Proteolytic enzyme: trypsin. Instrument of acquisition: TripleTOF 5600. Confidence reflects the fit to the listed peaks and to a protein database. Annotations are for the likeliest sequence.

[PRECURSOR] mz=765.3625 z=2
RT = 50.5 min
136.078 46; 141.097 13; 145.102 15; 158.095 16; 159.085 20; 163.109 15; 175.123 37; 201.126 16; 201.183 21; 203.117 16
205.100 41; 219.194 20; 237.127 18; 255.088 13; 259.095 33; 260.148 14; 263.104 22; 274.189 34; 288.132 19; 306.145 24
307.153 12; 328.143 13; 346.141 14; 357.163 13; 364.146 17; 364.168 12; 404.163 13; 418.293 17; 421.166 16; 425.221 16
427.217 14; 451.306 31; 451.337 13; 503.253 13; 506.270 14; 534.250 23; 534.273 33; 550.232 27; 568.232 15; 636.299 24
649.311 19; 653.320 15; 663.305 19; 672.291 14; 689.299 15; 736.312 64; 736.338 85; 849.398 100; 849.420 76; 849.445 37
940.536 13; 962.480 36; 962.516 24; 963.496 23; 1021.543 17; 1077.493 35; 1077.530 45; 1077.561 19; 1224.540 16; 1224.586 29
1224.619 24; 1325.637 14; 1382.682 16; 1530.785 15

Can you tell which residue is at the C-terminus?
R, that is, arginine.

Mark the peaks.
y1 +R = 175.123, y2 +V = 274.189, y4 +ME = 534.273, y5 +D = 649.311, y6 +S = 736.338, y7 +L = 849.420, y7^2+ = 425.221, y8 +I = 962.480, y9 +D = 1077.530, y10 +F = 1224.586, y11 +T = 1325.637, y12 +G = 1382.682, b2 +FG = 205.100, b3 +T = 306.145, b5 +FD = 568.232, y1-NH3 = 158.095, b3-H2O = 288.132, b5-H2O = 550.232, b6-H2O = 663.305

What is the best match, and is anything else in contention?
FGTFDILSDMEVR
Confidence in the match: 99%

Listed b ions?
b2, b3 and b5.

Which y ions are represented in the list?
y1, y2, y4, y5, y6, y7, y8, y9, y10, y11 and y12.

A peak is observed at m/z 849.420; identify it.
Assignment for m/z 849.420: y7, i.e. the last 7 residues (LSDMEVR), charge 1+.